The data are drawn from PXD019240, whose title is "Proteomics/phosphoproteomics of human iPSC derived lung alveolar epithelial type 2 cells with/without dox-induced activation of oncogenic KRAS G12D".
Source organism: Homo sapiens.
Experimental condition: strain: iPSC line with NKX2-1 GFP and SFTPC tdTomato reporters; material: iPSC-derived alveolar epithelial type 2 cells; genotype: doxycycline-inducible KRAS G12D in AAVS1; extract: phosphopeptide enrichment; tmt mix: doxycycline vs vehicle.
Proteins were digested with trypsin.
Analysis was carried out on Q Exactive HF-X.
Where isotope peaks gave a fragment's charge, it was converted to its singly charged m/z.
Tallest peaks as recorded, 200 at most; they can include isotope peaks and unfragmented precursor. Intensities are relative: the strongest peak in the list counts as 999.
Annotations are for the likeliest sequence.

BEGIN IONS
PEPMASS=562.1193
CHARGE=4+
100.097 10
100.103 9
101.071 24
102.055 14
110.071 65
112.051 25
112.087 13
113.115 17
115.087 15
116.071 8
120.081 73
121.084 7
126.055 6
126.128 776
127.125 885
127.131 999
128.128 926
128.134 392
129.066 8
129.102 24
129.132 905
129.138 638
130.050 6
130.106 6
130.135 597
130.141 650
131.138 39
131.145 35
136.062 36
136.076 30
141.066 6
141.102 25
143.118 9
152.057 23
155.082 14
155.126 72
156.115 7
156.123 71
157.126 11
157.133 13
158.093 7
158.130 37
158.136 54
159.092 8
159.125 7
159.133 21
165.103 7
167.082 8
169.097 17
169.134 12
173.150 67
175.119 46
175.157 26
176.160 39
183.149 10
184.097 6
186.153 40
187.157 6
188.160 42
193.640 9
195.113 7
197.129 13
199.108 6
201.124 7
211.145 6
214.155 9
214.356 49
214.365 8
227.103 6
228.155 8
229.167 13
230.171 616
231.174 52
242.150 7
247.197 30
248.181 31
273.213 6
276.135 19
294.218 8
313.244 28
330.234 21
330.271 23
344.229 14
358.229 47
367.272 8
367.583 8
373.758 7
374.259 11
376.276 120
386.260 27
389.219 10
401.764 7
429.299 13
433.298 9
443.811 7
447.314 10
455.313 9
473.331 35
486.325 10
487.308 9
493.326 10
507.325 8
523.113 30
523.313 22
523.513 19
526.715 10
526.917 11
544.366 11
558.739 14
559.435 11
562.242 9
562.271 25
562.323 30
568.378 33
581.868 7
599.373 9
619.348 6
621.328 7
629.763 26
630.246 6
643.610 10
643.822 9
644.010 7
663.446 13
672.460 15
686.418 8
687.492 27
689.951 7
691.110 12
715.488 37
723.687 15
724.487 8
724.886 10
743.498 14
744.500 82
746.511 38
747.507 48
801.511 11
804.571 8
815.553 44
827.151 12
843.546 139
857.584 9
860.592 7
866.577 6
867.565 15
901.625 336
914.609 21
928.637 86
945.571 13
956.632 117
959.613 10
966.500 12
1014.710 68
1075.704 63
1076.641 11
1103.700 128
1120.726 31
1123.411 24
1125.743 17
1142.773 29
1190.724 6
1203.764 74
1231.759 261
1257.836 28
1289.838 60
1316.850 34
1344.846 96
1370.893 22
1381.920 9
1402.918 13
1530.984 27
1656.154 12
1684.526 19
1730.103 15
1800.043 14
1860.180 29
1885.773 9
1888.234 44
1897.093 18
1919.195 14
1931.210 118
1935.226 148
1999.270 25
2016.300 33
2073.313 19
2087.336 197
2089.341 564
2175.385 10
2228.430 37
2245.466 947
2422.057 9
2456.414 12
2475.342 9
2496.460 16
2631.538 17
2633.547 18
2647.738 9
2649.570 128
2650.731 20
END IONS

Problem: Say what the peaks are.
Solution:
376.276	y1+
367.272	y2++
804.571	y3+
901.625	y4+
1014.710	y5+
1142.773	y6+
1289.838	y7+
1402.918	y8+
1530.984	y9+
1888.234	y10+
358.229	b1+
715.488	b2+
843.546	b3+
956.632	b4+
1103.700	b5+
1231.759	b6+
1344.846	b7+
1125.743	y6-NH3+
330.234	a1+
687.492	a2+
815.553	a3+
928.637	a4+
1075.704	a5+
1203.764	a6+
1316.850	a7+
2245.466	precursor+
389.219	int. QLF
101.071	immonium Q
120.081	immonium F
230.171	cleaved tag
126.128	reporter ion
127.125	reporter ion
127.131	reporter ion
128.128	reporter ion
128.134	reporter ion
129.132	reporter ion
129.138	reporter ion
130.135	reporter ion
130.141	reporter ion
131.138	reporter ion
131.145	reporter ion
121.084	immonium F isotope
231.174	cleaved tag isotope

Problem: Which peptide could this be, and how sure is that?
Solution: [+229.1629]-QK[+229.1629]QLFQLPAK[+229.1629]K[+229.1629], probability 99%

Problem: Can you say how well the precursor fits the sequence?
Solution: The calculated m/z comes out at 562.1196, for an error of -0.6 ppm.

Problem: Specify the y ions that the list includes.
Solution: y1, y2, y3, y4, y5, y6, y7, y8, y9 and y10.